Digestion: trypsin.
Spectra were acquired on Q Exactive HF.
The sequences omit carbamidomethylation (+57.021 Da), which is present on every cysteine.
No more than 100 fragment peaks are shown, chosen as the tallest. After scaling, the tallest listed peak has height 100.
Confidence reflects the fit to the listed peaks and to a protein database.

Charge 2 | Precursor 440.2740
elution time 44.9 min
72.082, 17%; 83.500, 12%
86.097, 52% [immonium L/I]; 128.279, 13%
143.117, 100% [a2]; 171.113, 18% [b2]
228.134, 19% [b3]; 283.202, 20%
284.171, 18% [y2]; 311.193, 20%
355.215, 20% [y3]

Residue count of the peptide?
9 residues.

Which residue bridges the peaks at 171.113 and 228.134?
Gap of 57.021 observed, consistent with residue mass 57.021 for glycine (G).

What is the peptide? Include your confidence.
GIGLAIAHK
Probability correct: 0.99

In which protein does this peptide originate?
3-oxoacyl-[acyl-carrier-protein] reductase (fabG, A0A0H2UNR2), residues 16 to 24.

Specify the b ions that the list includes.
b2 and b3.

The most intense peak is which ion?
You are looking at a2 at m/z 143.117, which corresponds to the first 2 residues (GI), charge 1+, minus CO.